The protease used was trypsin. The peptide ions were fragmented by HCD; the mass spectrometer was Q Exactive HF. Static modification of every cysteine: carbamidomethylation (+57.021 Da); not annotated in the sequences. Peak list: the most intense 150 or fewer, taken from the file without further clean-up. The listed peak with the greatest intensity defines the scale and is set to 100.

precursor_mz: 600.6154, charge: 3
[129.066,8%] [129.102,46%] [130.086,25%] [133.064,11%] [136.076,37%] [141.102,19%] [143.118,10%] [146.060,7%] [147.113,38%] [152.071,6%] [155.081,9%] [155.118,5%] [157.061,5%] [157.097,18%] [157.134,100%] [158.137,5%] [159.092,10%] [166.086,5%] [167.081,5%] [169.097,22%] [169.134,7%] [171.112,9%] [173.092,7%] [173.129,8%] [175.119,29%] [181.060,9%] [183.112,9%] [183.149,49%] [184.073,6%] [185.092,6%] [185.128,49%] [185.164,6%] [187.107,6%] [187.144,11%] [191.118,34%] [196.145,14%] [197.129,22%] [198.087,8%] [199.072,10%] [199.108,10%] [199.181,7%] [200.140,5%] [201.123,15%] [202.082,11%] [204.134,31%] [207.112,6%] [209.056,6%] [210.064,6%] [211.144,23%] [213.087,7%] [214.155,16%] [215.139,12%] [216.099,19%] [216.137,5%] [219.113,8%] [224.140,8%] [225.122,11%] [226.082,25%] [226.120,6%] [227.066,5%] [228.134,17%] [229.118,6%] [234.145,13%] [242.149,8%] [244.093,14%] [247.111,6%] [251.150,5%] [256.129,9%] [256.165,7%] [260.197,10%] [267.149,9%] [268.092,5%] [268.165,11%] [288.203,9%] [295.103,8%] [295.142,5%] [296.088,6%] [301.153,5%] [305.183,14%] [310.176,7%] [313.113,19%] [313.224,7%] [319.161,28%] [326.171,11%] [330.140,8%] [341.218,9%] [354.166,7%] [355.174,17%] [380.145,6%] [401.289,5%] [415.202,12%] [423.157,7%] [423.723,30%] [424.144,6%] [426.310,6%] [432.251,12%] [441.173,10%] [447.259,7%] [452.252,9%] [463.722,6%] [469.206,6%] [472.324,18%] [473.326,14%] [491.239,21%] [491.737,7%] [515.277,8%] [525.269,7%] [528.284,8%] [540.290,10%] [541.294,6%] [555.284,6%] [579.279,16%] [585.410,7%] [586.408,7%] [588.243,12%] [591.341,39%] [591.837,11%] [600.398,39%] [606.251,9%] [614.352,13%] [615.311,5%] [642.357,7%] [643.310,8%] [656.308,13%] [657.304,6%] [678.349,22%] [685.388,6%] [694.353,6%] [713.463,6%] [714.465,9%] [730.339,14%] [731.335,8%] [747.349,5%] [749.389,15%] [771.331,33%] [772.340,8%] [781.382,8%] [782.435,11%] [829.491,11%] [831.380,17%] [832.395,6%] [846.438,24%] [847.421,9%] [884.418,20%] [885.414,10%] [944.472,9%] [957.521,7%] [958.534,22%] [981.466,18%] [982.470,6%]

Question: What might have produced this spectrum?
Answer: ENSQFFSNPAVM[+15.9949]IN[+0.9840]GK (99%)

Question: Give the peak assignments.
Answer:
- 147.113: y1
- 204.134: y2
- 319.161: y3
- 579.279: y5
- 678.349: y6
- 749.389: y7
- 846.438: y8
- 423.723: y8++
- 244.093: b2
- 606.251: b5
- 129.102: y1-H2O
- 130.086: y1-NH3
- 187.107: y2-NH3
- 301.153: y3-H2O
- 614.352: y6-CH4SO
- 685.388: y7-CH4SO
- 782.435: y8-CH4SO
- 226.082: b2-H2O
- 227.066: b2-NH3
- 313.113: b3-H2O
- 441.173: b4-H2O
- 588.243: b5-H2O
- 216.099: a2
- 268.165: int. PAV
- 330.140: int. NSQ
- 415.202: int. PAVM[+15.9949]
- 528.284: int. PAVM[+15.9949]I
- 643.310: int. PAVM[+15.9949]IN[+0.9840]

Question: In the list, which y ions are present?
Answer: y1, y2, y3, y5, y6, y7 and y8.

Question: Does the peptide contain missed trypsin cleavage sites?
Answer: None.

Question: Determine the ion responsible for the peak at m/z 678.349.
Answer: m/z 678.349 is due to y6, that is, the last 6 residues (VMINGK), charge 1+.

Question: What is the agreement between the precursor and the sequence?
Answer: Taking 600.6138 as the calculated m/z, the error equals +2.6 ppm.